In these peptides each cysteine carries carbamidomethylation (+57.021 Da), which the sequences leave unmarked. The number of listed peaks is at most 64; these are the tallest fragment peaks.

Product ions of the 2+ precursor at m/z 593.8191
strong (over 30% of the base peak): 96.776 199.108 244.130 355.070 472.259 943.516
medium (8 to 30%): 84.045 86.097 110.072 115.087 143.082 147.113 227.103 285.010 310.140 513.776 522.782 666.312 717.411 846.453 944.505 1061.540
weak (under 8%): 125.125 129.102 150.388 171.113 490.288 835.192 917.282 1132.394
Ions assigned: {"y1": 147.113, "y4": 490.288, "y6": 717.411, "y7": 846.453, "y8": 943.516, "y8++": 472.259, "y9++": 522.782, "b2": 143.082, "b3": 244.130, "y1-H2O": 129.102, "y9-H2O++": 513.776, "a2": 115.087, "internal TP-CO": 171.113, "internal TP": 199.108, "internal PE": 227.103, "imm(E-H2O)": 84.045, "imm(L/I)": 86.097}
Interpretation: AATPEQVETIK (99%)
Formula: C51H87N13O19; Theoretical neutral mass: 1185.6241 Da; Mass error: -0.4 ppm; Matched intensity: 69%; Cleavages seen: 6 of 10; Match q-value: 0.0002; Species: Bacillus subtilis

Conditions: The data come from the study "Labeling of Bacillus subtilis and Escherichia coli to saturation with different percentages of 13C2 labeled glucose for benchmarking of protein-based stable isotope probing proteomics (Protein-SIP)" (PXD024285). Species in the dataset: Escherichia coli and Bacillus subtilis subsp. subtilis 6051-HGW. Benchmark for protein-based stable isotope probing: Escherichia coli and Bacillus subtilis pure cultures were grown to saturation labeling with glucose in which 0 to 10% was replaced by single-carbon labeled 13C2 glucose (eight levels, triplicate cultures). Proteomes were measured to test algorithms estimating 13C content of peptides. Sample conditions: strain: ATCC 6051; material: cells; medium: Bacillus minimal medium with glucose; treatment: glucose-2-13C labeling; dose: 0% 13C2 glucose (natural abundance). Proteolysis was carried out with trypsin. The instrument in this experiment was Q Exactive Plus; ions were fragmented by HCD.